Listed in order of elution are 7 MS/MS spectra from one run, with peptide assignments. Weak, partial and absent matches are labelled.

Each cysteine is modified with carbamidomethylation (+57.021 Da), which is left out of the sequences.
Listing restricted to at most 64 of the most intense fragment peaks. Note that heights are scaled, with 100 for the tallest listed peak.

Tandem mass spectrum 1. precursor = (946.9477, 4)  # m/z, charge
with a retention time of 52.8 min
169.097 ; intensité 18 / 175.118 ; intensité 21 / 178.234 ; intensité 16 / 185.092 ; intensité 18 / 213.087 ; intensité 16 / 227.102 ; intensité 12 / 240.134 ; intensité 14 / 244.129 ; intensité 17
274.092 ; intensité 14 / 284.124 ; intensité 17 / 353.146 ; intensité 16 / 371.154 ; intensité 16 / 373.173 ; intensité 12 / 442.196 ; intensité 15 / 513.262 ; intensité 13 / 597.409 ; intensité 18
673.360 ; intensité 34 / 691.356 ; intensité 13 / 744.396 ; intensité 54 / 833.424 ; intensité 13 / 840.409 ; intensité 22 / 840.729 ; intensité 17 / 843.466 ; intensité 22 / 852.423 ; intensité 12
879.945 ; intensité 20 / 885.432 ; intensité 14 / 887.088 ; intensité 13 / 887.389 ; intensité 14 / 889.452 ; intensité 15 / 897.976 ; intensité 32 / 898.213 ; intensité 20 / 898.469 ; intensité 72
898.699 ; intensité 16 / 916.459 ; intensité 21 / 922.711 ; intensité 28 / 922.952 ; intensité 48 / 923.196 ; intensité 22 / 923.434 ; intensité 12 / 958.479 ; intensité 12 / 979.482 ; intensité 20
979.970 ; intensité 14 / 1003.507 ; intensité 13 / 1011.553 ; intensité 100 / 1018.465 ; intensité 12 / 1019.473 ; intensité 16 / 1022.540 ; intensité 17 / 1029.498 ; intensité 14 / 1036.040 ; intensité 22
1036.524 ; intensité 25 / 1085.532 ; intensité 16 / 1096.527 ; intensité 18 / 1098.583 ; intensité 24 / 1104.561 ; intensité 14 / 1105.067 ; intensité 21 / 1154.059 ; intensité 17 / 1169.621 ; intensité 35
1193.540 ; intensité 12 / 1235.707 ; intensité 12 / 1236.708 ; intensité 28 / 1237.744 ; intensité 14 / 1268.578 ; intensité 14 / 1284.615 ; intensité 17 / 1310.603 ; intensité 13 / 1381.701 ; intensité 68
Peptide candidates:
1. SPLRT[+79.9663]S[+79.9663]INSLRSEHTN[+0.9840]GAALHPDASPAVAGSPAVSR (0.45)
2. S[+79.9663]PLRTSINS[+79.9663]LRSEHTNGAALHPDASPAVAGSPAVSR isolated at M+1 (0.10)
3. S[+79.9663]PLRTS[+79.9663]INSLRSEHTNGAALHPDASPAVAGSPAVSR isolated at M+1 (0.05)
4. none of these (0.40)
Labelled peaks for the first candidate: 1011.553 y11 | 1381.701 y15 | 744.396 y8 | 1169.621 y13 | 673.360 y7 | 1098.583 y12 | 843.466 y9 | 175.118 y1 | 185.092 b2 | 284.124 int. PDA | 371.154 int. PDAS | 691.356 y15^2+ | 1018.465 b9-H3PO4 | 1193.540 b21-H2O^2+

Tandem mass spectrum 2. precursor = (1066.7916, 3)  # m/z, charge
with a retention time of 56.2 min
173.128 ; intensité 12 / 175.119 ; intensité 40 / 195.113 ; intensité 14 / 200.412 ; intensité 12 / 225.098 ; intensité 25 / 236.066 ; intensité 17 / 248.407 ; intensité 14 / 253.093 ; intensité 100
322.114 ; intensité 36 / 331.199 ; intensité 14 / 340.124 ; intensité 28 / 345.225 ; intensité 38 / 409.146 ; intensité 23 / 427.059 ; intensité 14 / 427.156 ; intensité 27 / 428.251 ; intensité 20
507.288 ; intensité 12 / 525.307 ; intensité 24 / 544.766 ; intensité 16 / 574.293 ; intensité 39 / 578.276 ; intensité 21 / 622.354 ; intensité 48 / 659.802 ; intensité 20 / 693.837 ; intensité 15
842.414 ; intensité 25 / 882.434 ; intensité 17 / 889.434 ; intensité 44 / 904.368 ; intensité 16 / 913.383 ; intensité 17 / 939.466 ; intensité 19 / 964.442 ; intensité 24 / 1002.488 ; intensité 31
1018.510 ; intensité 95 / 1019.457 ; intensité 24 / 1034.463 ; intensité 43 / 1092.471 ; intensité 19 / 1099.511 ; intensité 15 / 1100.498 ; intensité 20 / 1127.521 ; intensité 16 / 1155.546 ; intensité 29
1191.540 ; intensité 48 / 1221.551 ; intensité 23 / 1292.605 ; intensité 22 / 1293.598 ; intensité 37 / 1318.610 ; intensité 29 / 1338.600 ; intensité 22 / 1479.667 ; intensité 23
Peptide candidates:
1. DHSSPFY[+79.9663]SPSHN[+0.9840]GLLADHHESLDNDVAR (0.80)
2. DHSSPFYS[+79.9663]PSHNGLLADHHESLDNDVAR isolated at M+1 (0.05)
3. none of these (0.15)
Labelled peaks for the first candidate: 253.093 b2 | 889.434 y8 | 175.119 y1 | 574.293 y5 | 345.225 y3 | 322.114 b3-H2O | 1155.546 y10 | 340.124 b3 | 427.156 b4 | 225.098 a2 | 409.146 b4-H2O | 1292.605 y11 | 578.276 y10^2+ | 1099.511 y20^2+

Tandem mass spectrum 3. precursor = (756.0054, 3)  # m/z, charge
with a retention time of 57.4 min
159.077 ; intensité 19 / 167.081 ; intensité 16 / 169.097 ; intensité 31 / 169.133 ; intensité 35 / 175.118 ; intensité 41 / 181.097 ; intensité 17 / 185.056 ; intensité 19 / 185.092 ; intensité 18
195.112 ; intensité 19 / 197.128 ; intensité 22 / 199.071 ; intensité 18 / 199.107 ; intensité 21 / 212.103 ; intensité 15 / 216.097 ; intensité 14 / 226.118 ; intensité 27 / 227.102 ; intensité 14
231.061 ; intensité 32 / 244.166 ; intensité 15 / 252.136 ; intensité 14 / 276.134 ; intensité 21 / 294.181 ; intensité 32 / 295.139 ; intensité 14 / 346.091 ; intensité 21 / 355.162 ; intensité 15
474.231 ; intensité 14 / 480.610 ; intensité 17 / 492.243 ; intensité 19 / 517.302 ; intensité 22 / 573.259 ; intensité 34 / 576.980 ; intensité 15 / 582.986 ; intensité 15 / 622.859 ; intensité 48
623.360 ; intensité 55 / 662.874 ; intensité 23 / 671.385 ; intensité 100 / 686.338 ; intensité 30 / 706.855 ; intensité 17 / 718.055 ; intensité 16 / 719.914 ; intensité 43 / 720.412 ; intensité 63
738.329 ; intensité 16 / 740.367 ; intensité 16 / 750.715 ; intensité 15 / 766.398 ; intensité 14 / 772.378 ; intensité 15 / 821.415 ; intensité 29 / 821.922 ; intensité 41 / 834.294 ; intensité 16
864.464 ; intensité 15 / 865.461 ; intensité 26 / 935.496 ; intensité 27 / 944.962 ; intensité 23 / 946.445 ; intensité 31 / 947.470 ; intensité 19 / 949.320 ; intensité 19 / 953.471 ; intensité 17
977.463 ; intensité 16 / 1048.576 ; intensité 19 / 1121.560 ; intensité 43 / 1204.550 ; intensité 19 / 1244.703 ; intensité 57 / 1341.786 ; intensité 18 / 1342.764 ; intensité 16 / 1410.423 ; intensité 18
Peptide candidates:
1. DDDDDAT[+79.9663]PPPVIAPRPEHTK (0.90)
Labelled peaks: 671.385 y12^2+ | 720.412 y13^2+ M+1 | 1244.703 y11 | 623.360 y11^2+ M+1 | 622.859 y11^2+ | 719.914 y13^2+ | 231.061 b2 | 294.181 int. PPV | 935.496 y8 | 662.874 y12-NH3^2+ | 346.091 b3 | 1048.576 y9 | 1341.786 y12 | 864.464 y7

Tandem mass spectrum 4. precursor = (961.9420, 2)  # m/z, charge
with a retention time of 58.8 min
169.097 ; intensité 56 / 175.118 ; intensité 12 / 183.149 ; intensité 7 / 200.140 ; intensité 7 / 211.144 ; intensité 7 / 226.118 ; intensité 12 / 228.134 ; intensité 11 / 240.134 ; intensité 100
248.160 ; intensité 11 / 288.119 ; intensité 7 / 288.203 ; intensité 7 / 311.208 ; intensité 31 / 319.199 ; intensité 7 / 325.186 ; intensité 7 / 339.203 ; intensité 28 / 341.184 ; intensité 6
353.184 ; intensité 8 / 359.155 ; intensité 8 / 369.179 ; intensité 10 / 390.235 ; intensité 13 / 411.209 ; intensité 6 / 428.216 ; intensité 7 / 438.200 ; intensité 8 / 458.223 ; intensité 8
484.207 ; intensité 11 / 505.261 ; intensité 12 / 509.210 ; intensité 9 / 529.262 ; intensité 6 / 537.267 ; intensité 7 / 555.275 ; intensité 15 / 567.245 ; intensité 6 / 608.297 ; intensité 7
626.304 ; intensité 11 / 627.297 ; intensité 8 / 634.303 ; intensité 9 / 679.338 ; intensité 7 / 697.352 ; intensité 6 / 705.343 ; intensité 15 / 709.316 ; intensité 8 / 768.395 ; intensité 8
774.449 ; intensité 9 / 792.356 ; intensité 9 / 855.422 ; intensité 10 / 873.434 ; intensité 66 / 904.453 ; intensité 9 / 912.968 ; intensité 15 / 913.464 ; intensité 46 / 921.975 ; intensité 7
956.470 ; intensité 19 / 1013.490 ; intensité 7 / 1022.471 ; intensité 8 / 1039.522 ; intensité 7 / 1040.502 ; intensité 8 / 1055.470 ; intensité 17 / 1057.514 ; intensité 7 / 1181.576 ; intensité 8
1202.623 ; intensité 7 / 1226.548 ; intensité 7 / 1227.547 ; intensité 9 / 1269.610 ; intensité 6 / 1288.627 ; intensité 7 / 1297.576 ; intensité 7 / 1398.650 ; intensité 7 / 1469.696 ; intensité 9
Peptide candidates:
1. PAAVTDAAATT[+79.9663]PAAEDAATK (0.95)
Labelled peaks: 240.134 b3 | 873.434 y9 | 169.097 b2 | 311.208 a4 | 339.203 b4 | 956.470 y10-H3PO4 | 705.343 y7 | 912.968 precursor-H3PO4^2+ | 555.275 b6 | 390.235 y4 | 505.261 y5 | 626.304 b7 | 248.160 y2 | 484.207 int. PAAED | 855.422 y9-H2O | 369.179 int. PAAE | 634.303 y6 | 1227.547 y12 M+1 | 359.155 int. TDAA | 768.395 b9 | 1057.514 y11-H3PO4 | 608.297 b7-H2O | 1297.576 y13 | 288.119 int. TDA | 679.338 b8-H2O | 537.267 b6-H2O | 1226.548 y12 | 319.199 y3 | 697.352 b8 | 529.262 y11-H3PO4^2+

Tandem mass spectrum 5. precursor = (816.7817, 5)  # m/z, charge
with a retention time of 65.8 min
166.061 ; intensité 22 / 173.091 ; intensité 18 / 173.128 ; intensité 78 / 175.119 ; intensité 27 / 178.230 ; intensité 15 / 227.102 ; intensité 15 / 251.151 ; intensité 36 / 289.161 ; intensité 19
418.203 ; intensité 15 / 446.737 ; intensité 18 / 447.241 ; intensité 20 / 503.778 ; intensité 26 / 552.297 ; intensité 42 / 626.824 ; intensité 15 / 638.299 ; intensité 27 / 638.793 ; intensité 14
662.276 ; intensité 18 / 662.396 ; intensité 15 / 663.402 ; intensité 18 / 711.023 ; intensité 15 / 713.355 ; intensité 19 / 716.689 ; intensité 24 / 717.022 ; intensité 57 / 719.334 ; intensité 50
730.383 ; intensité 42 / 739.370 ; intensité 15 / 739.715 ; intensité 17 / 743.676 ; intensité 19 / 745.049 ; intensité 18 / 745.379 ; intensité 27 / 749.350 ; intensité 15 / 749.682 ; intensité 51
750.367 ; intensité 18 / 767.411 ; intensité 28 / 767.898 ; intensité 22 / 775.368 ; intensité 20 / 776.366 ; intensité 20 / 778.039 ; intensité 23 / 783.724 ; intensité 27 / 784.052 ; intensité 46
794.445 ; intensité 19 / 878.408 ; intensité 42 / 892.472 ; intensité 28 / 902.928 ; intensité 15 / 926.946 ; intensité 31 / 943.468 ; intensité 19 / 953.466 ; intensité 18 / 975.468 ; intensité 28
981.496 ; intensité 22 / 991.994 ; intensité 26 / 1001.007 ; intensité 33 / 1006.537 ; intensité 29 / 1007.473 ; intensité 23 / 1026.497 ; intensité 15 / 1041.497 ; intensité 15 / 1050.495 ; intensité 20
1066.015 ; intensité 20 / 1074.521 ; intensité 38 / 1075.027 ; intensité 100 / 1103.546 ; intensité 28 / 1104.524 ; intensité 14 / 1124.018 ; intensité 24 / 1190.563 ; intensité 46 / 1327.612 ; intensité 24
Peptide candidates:
1. ATEGLY[+79.9663]QANHKSIDKTEVCPWEIHSQSLLEDENR isolated at M+2 (0.45)
2. ATEGLYQANHKS[+79.9663]IDKTEVCPWEIHSQSLLEDENR isolated at M+2 (0.25)
3. ATEGLYQANHKSIDKT[+79.9663]EVCPWEIHSQSLLEDENR isolated at M+2 (0.15)
4. none of these (0.15)
Same sequence; the site is what is uncertain.
Labelled peaks for the first candidate: 1190.563 y10 | 878.408 y14^2+ | 926.946 y15^2+ | 1103.546 y9 | 975.468 y8 | 175.119 y1 | 1327.612 y11 | 776.366 y13-H2O^2+ | 775.368 y6 | 289.161 y2 | 173.091 b2 | 662.276 y5 | 418.203 y3

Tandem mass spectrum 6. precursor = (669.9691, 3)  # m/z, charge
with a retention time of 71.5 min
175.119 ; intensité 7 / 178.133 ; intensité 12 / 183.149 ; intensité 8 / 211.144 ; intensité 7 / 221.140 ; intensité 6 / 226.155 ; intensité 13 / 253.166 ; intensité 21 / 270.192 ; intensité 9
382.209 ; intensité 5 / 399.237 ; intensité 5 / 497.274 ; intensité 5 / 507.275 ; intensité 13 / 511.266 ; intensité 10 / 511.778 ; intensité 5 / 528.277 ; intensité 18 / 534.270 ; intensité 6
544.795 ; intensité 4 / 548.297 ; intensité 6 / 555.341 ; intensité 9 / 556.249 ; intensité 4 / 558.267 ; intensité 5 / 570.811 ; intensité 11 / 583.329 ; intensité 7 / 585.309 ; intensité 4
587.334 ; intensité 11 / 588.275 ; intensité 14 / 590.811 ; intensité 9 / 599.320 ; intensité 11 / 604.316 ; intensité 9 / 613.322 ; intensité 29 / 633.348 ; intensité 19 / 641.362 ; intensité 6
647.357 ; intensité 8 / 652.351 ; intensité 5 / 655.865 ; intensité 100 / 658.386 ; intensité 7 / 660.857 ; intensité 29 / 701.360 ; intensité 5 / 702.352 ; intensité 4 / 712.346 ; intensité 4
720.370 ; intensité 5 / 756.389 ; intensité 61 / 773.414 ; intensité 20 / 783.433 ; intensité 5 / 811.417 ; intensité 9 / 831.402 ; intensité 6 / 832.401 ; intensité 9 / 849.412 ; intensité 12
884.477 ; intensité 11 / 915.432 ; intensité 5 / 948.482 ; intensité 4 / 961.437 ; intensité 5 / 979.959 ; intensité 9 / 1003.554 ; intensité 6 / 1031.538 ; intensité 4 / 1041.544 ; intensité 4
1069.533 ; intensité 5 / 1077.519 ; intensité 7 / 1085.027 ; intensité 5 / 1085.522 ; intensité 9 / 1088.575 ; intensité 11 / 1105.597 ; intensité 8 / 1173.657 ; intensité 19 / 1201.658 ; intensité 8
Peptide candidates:
1. HPEGIVSEVEMLS[+79.9663]SQER isolated at M+1 (0.50)
2. HPEGIVSEVEMLSS[+79.9663]QER isolated at M+1 (0.40)
Same sequence; the site is what is uncertain.
Labelled peaks for the first candidate: 633.348 b6 | 588.275 y5-H3PO4 | 849.412 b8 | 832.401 y7-H3PO4 | 1077.519 b10 | 175.119 y1 | 831.402 b8-H2O | 534.270 b5 | 961.437 y8-H3PO4 | 720.370 b7 | 701.360 y6-H3PO4 | 702.352 b7-H2O | 948.482 b9

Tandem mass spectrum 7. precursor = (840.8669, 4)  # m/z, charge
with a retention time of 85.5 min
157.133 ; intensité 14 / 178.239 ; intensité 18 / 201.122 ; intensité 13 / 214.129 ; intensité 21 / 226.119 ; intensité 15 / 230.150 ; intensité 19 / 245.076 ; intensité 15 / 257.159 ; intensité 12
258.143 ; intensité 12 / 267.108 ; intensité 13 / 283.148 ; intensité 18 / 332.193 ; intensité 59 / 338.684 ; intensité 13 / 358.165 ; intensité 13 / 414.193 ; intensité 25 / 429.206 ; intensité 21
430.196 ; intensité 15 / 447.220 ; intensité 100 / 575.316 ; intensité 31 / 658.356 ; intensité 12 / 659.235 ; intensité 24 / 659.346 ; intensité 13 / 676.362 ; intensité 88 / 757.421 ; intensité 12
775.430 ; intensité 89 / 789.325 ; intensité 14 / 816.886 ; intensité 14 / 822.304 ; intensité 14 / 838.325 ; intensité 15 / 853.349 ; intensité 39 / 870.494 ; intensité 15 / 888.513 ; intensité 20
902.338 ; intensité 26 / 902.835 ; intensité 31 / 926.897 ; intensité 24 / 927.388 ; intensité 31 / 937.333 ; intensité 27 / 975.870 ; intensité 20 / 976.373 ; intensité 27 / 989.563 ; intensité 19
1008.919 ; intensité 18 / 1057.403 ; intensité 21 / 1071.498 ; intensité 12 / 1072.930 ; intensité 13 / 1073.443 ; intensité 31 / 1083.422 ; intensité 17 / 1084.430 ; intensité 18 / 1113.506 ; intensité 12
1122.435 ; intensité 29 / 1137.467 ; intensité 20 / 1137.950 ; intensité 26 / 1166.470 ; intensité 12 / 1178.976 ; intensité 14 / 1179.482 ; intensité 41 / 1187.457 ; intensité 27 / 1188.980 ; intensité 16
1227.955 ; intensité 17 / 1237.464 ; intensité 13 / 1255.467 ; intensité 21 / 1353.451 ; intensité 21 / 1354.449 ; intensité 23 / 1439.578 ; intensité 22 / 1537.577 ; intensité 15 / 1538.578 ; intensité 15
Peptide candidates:
1. RGS[+79.9663]MFYDEDGDLAHEFYEETIVTKN[+0.9840]GQK (0.90)
Labelled peaks: 447.220 y4 | 775.430 y7 | 676.362 y6 | 332.193 y3 | 853.349 b15-H3PO4^2+ | 902.835 b15^2+ M+1 | 575.316 y5 | 937.333 b7 | 976.373 b16^2+ M+1 | 902.338 b15^2+ | 414.193 b4-H3PO4 | 659.235 b5 | 1354.449 b11 M+1 | 1439.578 b13-H3PO4 | 1353.451 b11 | 1057.403 b17^2+ | 214.129 b2 | 1255.467 b11-H3PO4 | 429.206 y4-H2O | 975.870 b16^2+ | 888.513 y8 | 1137.467 b19-H3PO4^2+ | 989.563 y9 | 230.150 int. TK | 283.148 b3-H3PO4 | 1084.430 b9-H3PO4 M+1 | 1083.422 b9-H3PO4 | 1227.955 b20-H2O^2+ | 1538.578 b13 M+1 | 430.196 y4-NH3 | 245.076 int. DE | 1537.577 b13 | 822.304 b6 | 338.684 y6^2+ | 267.108 int. HE | 201.122 int. VT | 1072.930 b18-H3PO4^2+ | 257.159 y2-H2O | 658.356 y6-H2O | 258.143 y2-NH3 | 757.421 y7-H2O

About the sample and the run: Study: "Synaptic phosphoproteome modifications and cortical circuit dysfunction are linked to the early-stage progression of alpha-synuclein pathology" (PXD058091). Organism of origin: Mus musculus. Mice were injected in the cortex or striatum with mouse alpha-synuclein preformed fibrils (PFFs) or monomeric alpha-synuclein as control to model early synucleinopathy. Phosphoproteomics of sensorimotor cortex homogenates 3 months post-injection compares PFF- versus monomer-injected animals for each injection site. The sample: strain: C57; material: sensorimotor cortex homogenate; treatment: alpha-synuclein preformed fibrils; time: 3 months post-injection; extract: phosphopeptide enrichment (PolyMAC). The protein sample was treated with trypsin for digestion. Fragmentation was carried out by HCD, with Orbitrap Fusion Lumos as the instrument.